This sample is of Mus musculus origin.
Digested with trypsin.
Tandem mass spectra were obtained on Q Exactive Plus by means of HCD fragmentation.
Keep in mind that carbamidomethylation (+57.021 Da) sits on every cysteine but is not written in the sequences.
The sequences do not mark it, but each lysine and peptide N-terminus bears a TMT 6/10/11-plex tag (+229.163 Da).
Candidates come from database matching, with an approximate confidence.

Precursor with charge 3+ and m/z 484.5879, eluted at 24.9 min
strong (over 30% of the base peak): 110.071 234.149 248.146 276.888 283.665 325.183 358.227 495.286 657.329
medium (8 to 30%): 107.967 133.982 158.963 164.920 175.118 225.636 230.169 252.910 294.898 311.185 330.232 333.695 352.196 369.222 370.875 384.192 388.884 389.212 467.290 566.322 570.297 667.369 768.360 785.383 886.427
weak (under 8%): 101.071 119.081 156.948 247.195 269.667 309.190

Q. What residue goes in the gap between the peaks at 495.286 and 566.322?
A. Gap: 71.036 | Match: alanine (A) | Residue mass: 71.037

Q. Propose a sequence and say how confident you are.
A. {"QHATQSSGGPPR": 0.99}

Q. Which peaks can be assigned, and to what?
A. 175.118 [y1]; 369.222 [y3]; 570.297 [y6]; 657.329 [y7]; 785.383 [y8]; 886.427 [y9]; 358.227 [b1]; 495.286 [b2]; 248.146 [b2^2]; 566.322 [b3]; 283.665 [b3^2]; 667.369 [b4]; 352.196 [y3-17]; 768.360 [y8-17]; 384.192 [y8-18^2]; 325.183 [b4-18^2]; 389.212 [b5-18^2]; 330.232 [a1]; 467.290 [a2]; 101.071 [immonium Q]; 110.071 [immonium H]; 230.169 [cleaved tag]